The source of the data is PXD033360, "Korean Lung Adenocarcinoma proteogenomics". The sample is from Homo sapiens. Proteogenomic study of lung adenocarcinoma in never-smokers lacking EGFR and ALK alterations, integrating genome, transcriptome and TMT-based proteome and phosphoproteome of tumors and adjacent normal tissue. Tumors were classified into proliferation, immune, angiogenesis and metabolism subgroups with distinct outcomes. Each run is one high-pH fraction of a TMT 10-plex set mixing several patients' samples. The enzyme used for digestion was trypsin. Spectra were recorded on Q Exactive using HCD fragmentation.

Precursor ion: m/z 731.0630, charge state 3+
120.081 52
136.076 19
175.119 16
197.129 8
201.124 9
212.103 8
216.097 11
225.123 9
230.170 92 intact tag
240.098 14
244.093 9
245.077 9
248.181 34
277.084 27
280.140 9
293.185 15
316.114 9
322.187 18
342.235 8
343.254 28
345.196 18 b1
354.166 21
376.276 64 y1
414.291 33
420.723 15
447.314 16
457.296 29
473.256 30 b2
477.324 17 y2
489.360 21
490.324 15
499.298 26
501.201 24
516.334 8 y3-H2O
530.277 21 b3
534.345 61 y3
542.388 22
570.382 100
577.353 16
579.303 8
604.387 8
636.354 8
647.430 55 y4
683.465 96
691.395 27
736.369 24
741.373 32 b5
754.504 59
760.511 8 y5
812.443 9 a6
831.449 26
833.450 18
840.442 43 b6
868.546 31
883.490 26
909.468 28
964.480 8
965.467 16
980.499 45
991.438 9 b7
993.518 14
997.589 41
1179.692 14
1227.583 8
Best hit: [TMT6plex]-DQGPNVC[Trioxidation]ALQQILGTK[TMT6plex] (strong)
Modifications: a TMT 6/10/11-plex tag on the N-terminus, trioxidation on C7 and a TMT 6/10/11-plex tag on K16
Molecular formula: C87[13C]8H161N23[15N]2O31S
Intensity explained: 29%
Protein match: Periostin (POSTN, Q15063)
Protein's organism: Homo sapiens